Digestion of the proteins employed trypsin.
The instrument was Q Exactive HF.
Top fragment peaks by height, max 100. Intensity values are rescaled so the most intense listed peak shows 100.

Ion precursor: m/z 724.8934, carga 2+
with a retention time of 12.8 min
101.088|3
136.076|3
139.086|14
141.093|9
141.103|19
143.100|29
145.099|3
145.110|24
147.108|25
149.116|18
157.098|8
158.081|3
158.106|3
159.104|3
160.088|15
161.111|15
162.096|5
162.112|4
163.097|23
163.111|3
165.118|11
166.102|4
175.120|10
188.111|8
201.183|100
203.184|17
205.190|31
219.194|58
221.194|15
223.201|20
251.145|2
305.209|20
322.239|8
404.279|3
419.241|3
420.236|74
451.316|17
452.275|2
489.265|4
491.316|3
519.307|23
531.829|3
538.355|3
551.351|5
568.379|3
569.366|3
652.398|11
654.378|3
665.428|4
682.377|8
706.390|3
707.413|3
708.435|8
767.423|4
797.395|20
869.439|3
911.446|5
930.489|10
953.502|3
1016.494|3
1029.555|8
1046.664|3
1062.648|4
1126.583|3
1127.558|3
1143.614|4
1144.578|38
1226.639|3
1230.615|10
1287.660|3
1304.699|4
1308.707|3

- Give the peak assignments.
    451.32 y1
  538.36 y2
  652.40 y3
  767.42 y4
  930.49 y5
  1029.56 y6
  420.24 b1
  519.31 b2
  682.38 b3
  797.40 b4
  911.45 b5
  491.32 a2
  654.38 a3
  136.08 Imm-Y

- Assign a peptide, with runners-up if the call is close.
  1. (+304.21)-DVYDNSK(+304.21) - almost certain, 99%

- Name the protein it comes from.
  Ribosomal protein S6 kinase (A0A3Q1F4H5), residues 477 to 483.

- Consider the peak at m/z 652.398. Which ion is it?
  The peak at m/z 652.398 comes from y3, that is, the last 3 residues (NSK), charge 1+.